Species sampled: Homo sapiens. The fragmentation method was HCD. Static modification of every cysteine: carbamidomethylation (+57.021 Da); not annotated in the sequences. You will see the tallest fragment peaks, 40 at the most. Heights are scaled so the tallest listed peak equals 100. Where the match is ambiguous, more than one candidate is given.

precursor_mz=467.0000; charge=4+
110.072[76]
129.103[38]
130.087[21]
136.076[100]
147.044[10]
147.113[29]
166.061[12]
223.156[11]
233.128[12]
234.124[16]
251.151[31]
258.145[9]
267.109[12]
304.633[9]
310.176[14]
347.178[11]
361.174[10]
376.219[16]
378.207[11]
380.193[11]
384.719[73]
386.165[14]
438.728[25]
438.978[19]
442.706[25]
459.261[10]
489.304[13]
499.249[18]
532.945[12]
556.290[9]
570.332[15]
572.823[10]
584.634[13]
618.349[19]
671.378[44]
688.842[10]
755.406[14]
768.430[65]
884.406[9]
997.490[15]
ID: LHEGFHYIIHELTQK, 0.99
Modified residues: none
Elemental formula: C87H129N23O23
Monoisotopic mass: 1863.9632 Da
Precursor mass error: +4.1 ppm
Matched intensity: 63%
Bonds covered: 11 of 14
Source protein: Serpin A12 (SERPINA12, Q8IW75)
Location: 112-126
Taxon: Homo sapiens
Assignments: 110.072 H immonium, 129.103 y1-H2O, 130.087 y1-NH3, 136.076 Y immonium, 147.113 y1, 223.156 a2, 251.151 b2, 258.145 y2-NH3, 267.109 int. HE, 361.174 b6 2+, 376.219 y3, 378.207 y6 2+, 380.193 b3, 438.728 y14 4+, 438.978 y14 4+ 13C, 442.706 b7 2+, 489.304 y4, 499.249 b8 2+, 572.823 y9 2+, 584.634 y14 3+, 618.349 y5, 688.842 b11 2+, 755.406 y6, 884.406 b7, 997.490 b8